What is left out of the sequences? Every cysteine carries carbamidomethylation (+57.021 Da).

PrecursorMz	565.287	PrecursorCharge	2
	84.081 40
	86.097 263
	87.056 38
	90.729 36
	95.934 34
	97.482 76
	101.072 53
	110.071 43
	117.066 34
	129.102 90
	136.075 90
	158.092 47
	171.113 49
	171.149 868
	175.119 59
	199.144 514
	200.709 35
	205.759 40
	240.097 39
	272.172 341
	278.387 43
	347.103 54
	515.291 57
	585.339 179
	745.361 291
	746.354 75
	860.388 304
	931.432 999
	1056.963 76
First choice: VVADCALEPR, probability 99%
Chemical formula: C47H80N14O16S
Explained intensity: 82%
Backbone bonds with an ion: 6 of 9
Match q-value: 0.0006
Precursor neutral mass: 1128.559 Da
Assigned peaks: {"y8": 931.432, "a2": 171.149, "b2": 199.144, "y2": 272.172, "y7": 860.388, "y6": 745.361, "Imm-L/I": 86.097, "y5": 585.339, "y1": 175.119, "int. ADC": 347.103, "int. VA": 171.113, "y1-17": 158.092}

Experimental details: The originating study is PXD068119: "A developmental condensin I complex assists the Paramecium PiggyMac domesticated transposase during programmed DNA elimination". Organism of origin: Paramecium tetraurelia. Proteins were digested with trypsin. Instrument of acquisition: timsTOF Pro 2.